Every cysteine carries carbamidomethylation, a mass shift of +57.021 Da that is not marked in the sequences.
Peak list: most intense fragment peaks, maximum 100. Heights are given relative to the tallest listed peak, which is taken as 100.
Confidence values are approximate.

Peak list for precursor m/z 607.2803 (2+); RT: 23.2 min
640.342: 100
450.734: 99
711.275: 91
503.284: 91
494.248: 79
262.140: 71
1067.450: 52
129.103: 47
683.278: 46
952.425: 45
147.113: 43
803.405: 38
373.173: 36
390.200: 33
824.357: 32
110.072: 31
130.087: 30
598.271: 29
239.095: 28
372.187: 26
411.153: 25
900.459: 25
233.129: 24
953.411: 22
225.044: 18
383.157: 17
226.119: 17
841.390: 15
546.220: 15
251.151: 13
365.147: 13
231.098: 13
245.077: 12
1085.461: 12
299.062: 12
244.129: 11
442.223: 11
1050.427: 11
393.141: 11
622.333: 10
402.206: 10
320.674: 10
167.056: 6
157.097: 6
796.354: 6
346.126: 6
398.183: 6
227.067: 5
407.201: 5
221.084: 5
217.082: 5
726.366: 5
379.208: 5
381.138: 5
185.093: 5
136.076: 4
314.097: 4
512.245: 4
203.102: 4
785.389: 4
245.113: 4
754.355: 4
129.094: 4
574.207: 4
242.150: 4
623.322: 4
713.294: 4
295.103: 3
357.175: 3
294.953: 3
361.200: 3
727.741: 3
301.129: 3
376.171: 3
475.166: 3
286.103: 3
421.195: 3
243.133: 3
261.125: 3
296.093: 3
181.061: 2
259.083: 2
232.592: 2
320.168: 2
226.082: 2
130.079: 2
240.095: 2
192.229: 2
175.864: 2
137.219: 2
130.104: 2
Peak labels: y1 147.113 | y2 262.140 | y3 390.200 | y4 503.284 | y5 640.342 | y5^2 320.674 | y6 803.405 | y6^2 402.206 | y7 900.459 | y7^2 450.734 | y8^2 494.248 | b2 227.067 | b3 314.097 | b4 411.153 | b6 711.275 | b7 824.357 | b8 952.425 | b9 1067.450 | y1-H2O 129.103 | y1-NH3 130.087 | y2-H2O 244.129 | y2-NH3 245.113 | y3-H2O 372.187 | y3-NH3 373.173 | y5-H2O 622.333 | y5-NH3 623.322 | y6-H2O 785.389 | y7-NH3^2 442.223 | b4-H2O 393.141 | b9-NH3 1050.427 | a3 286.103 | a4 383.157 | a6 683.278 | precursor-H2O^2 598.271 | int(SP-CO) 157.097 | int(SP) 185.093 | int(PY-CO) 233.129 | int(LQ) 242.150 | int(HL) 251.151 | int(PY) 261.125 | int(YH) 301.129 | int(LQD) 357.175 | int(HLQ) 379.208 | int(PYH) 398.183 | int(PYHLQD) 754.355 | imm(H) 110.072 | imm(Y) 136.076 | y1-H2O isotope 130.104
Peptide call: (-17.03)-QDSPYHLQDK - 99%
Modifications: cyclisation to pyroglutamate on the N-terminus
Theoretical neutral mass: 1212.5411 Da
Matched intensity: 82%
Bond coverage: 8 of 9
Protein: Protein AKNAD1 (AKNAD1, Q5T1N1)
Observed mass: 1212.546 Da

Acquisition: The sample was taken from Homo sapiens. The digest was prepared with trypsin. The technique used to fragment the peptides was HCD.